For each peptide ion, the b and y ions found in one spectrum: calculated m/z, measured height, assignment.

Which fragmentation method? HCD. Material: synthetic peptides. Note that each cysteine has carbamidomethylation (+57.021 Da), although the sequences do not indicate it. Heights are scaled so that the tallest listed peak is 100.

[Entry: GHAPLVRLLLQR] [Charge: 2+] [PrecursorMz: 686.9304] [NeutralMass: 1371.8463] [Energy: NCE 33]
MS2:
175.119 (int. 100) y1
195.088 (int. 74) b2
266.125 (int. 75) b3
303.178 (int. 2) y2
416.262 (int. 3) y3
476.262 (int. 3) b5
529.346 (int. 3) y4
554.372 (int. 26) y9 2+
575.330 (int. 5) b6
589.890 (int. 18) y10 2+
599.875 (int. 5) b11 2+
642.430 (int. 7) y5
731.431 (int. 3) b7
957.599 (int. 3) b9
1070.683 (int. 5) b10
1107.736 (int. 9) y9
1178.773 (int. 2) y10
1198.742 (int. 23) b11

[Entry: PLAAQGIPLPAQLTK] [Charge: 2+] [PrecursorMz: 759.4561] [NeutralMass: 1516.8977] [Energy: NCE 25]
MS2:
147.113 (int. 6) y1
211.144 (int. 19) b2
248.160 (int. 4) y2
282.181 (int. 21) b3
353.218 (int. 22) b4
361.245 (int. 4) y3
481.277 (int. 19) b5
489.303 (int. 3) y4
538.298 (int. 15) b6
651.382 (int. 50) b7
657.393 (int. 22) y6
861.519 (int. 9) b9
867.530 (int. 100) y8
1037.635 (int. 23) y10
1165.694 (int. 7) y11
1236.731 (int. 7) y12
1307.768 (int. 7) y13

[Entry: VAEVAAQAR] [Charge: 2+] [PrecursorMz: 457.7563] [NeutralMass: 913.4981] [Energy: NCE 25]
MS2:
171.113 (int. 76) b2
175.119 (int. 4) y1
223.130 (int. 1) y4 2+
246.156 (int. 10) y2
258.648 (int. 9) y5 2+
300.155 (int. 64) b3
308.182 (int. 3) y6 2+
372.704 (int. 7) y7 2+
374.215 (int. 17) y3
399.224 (int. 15) b4
408.222 (int. 5) y8 2+
445.252 (int. 45) y4
470.261 (int. 5) b5
516.289 (int. 100) y5
541.298 (int. 1) b6
615.357 (int. 53) y6
669.357 (int. 1) b7
740.394 (int. 1) b8
744.400 (int. 64) y7
815.437 (int. 23) y8

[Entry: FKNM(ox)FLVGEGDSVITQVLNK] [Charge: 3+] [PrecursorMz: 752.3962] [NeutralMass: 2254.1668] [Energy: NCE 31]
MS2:
147.113 (int. 18) y1
261.156 (int. 29) y2
276.171 (int. 8) b2
374.240 (int. 23) y3
473.308 (int. 20) y4
537.249 (int. 3) b4
541.771 (int. 2) b9 2+
601.367 (int. 17) y5
671.311 (int. 10) b12 2+
684.317 (int. 8) b5
702.414 (int. 75) y6
797.401 (int. 18) b6
815.499 (int. 100) y7
896.470 (int. 25) b7
914.567 (int. 18) y8
953.491 (int. 6) b8
1001.599 (int. 14) y9
1082.534 (int. 4) b9
1173.647 (int. 10) y11
1341.614 (int. 3) b12
1359.711 (int. 8) y13

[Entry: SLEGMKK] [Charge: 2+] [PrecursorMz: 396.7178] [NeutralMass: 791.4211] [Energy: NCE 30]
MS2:
147.113 (int. 13) y1
201.123 (int. 37) b2
275.208 (int. 17) y2
296.660 (int. 2) y5 2+
330.166 (int. 2) b3
353.202 (int. 11) y6 2+
387.187 (int. 2) b4
406.248 (int. 5) y3
463.270 (int. 41) y4
592.312 (int. 100) y5
705.396 (int. 7) y6

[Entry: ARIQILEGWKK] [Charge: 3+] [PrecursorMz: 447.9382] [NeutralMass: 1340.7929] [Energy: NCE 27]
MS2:
147.113 (int. 5) y1
228.146 (int. 2) b2
231.147 (int. 1) y3 2+
235.148 (int. 17) b4 2+
259.658 (int. 6) y4 2+
275.208 (int. 9) y2
291.690 (int. 10) b5 2+
324.179 (int. 5) y5 2+
341.230 (int. 4) b3
348.232 (int. 5) b6 2+
380.721 (int. 13) y6 2+
412.753 (int. 2) b7 2+
437.263 (int. 3) y7 2+
461.287 (int. 5) y3
469.288 (int. 86) b4
518.309 (int. 42) y4
557.835 (int. 1) y9 2+
582.372 (int. 100) b5
598.351 (int. 1) b10 2+
635.885 (int. 1) y10 2+
647.351 (int. 76) y5
695.456 (int. 15) b6
760.435 (int. 28) y6
824.499 (int. 3) b7
873.519 (int. 3) y7
881.520 (int. 1) b8
1067.600 (int. 2) b9

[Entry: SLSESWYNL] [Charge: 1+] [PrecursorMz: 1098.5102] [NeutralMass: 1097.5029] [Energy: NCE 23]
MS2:
201.123 (int. 3) b2
246.145 (int. 11) y2
288.155 (int. 3) b3
409.208 (int. 27) y3
417.198 (int. 14) b4
504.230 (int. 26) b5
595.287 (int. 65) y4
682.320 (int. 38) y5
690.309 (int. 88) b6
811.362 (int. 17) y6
853.373 (int. 100) b7
898.394 (int. 36) y7
967.416 (int. 78) b8

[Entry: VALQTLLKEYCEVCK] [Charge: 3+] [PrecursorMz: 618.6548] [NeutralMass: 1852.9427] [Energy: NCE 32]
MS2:
136.075 (int. 17) imm Y
147.113 (int. 28) y1
171.113 (int. 100) b2
284.197 (int. 15) b3
307.143 (int. 88) y2
406.212 (int. 22) y3
412.255 (int. 6) b4
535.254 (int. 15) y4
558.247 (int. 28) y8 2+
614.789 (int. 26) y9 2+
671.331 (int. 19) y10 2+
695.285 (int. 26) y5
721.855 (int. 76) y11 2+
785.884 (int. 44) y12 2+
842.426 (int. 78) y13 2+
858.348 (int. 36) y6
877.944 (int. 78) y14 2+
987.391 (int. 51) y7
1115.486 (int. 41) y8
1228.570 (int. 25) y9
1341.654 (int. 8) y10
1442.702 (int. 9) y11
1448.745 (int. 3) b12

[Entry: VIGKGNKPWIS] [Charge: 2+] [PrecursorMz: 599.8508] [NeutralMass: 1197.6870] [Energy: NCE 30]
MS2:
106.050 (int. 7) y1
213.160 (int. 67) b2
219.134 (int. 13) y2
270.181 (int. 10) b3
398.276 (int. 5) b4
455.298 (int. 5) b5
465.264 (int. 20) y8 2+
490.787 (int. 8) b9 2+
493.775 (int. 96) y9 2+
502.266 (int. 33) y4
547.329 (int. 40) b10 2+
550.317 (int. 45) y10 2+
569.341 (int. 8) b6
630.361 (int. 4) y5
697.436 (int. 16) b7
744.404 (int. 4) y6
801.425 (int. 50) y7
929.520 (int. 8) y8
986.542 (int. 100) y9

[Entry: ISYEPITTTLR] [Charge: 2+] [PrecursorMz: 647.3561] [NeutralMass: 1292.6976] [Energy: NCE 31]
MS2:
175.119 (int. 3) y1
201.123 (int. 10) b2
288.203 (int. 1) y2
352.719 (int. 1) y6 2+
364.187 (int. 4) b3
389.251 (int. 2) y3
401.245 (int. 22) y7 2+
465.766 (int. 1) y8 2+
490.298 (int. 4) y4
493.229 (int. 4) b4
590.282 (int. 1) b5
590.814 (int. 1) y10 2+
591.346 (int. 14) y5
703.366 (int. 1) b6
704.430 (int. 5) y6
801.483 (int. 100) y7
804.414 (int. 1) b7
930.525 (int. 14) y8
1093.589 (int. 12) y9
1180.621 (int. 12) y10

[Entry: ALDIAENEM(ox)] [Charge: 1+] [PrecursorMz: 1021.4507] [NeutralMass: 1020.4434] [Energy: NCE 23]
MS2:
166.053 (int. 10) y1
185.128 (int. 1) b2
295.096 (int. 14) y2
300.155 (int. 16) b3
409.139 (int. 65) y3
413.239 (int. 19) b4
484.277 (int. 32) b5
538.181 (int. 65) y4
609.218 (int. 86) y5
613.319 (int. 63) b6
722.303 (int. 22) y6
727.362 (int. 44) b7
837.329 (int. 20) y7
856.405 (int. 100) b8
950.414 (int. 1) y8